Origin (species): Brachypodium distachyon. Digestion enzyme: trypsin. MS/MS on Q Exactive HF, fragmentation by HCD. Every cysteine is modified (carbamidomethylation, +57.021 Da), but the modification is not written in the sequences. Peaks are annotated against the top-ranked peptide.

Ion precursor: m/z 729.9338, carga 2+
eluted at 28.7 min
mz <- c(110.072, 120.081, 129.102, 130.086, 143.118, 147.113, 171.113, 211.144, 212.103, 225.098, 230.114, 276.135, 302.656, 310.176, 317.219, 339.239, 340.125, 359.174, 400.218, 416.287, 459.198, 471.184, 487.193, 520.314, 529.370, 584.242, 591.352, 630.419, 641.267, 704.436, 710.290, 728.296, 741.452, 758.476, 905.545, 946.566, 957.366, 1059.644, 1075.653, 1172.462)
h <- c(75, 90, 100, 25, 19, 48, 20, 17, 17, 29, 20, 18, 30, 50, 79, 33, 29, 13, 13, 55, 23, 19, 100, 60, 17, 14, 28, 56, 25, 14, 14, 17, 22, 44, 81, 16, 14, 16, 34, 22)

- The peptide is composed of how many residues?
  The peptide has 13 residues.

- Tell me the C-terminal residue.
  Tyrosine, i.e. Y.

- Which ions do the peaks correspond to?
  310.176 y2, 520.314 y4, 591.352 y5, 704.436 y6, 946.566 y8, 1059.644 y9, 171.113 b2, 400.218 b4, 143.118 a2

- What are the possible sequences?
  LGTQLEILAPIKY
Reliability: confident, 99%
Also possible: none

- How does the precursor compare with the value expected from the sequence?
  Compared with the calculated m/z (729.9320), the error amounts to +2.5 ppm.

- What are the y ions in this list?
  y2, y4, y5, y6, y8 and y9.